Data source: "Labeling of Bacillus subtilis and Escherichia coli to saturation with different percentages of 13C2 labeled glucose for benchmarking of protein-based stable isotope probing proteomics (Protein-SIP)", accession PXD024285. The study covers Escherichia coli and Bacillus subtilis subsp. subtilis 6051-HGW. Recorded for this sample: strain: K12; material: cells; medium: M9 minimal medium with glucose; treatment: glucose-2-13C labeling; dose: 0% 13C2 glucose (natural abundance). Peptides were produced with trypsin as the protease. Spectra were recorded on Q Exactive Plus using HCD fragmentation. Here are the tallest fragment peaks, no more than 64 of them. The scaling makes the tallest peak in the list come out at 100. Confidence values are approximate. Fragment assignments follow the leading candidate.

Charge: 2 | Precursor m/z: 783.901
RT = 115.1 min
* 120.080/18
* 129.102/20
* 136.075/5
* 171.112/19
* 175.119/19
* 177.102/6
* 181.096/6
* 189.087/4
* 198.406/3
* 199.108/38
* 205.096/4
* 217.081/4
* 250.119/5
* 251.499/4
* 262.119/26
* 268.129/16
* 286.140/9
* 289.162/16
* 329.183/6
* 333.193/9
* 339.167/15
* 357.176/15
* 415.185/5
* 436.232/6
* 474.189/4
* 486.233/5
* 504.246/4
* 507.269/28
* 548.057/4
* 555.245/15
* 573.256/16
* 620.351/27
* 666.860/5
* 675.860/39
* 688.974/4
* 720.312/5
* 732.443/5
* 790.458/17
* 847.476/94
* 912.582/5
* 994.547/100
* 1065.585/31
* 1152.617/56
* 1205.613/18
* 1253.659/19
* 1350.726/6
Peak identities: 175.119 -> y1 +R | 289.162 -> y2 +N | 436.232 -> y3 +F | 507.269 -> y4 +A | 620.351 -> y5 +I | 790.458 -> y7 +GI | 847.476 -> y8 +G | 994.547 -> y9 +F | 1065.585 -> y10 +A | 1152.617 -> y11 +S | 1253.659 -> y12 +T | 1350.726 -> y13 +P | 675.860 -> y13 2+ | 217.081 -> b2 +TD | 415.185 -> b4 +PT | 573.256 -> b6 +SA | 720.312 -> b7 +F | 666.860 -> y13-H2O 2+ | 555.245 -> b6-H2O | 189.087 -> a2 | 286.140 -> a3 | 171.112 -> internal-GI | 177.102 -> internal-FG-CO | 181.096 -> internal-PT-H2O | 199.108 -> internal-PT | 205.096 -> internal-FG | 262.119 -> internal-FN | 357.176 -> internal-PTSA | 504.246 -> internal-PTSAF | 120.080 -> imm. F
Leading candidate: TDPTSAFGGIIAFNR, probability 99%
Molecular formula: C70H107N19O22
Calculated mass: 1565.7838 Da
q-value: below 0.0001
From protein: Bifunctional purine biosynthesis protein PurH (purH, Q8X611)
Species: Escherichia coli
Measured neutral mass: 1565.787 Da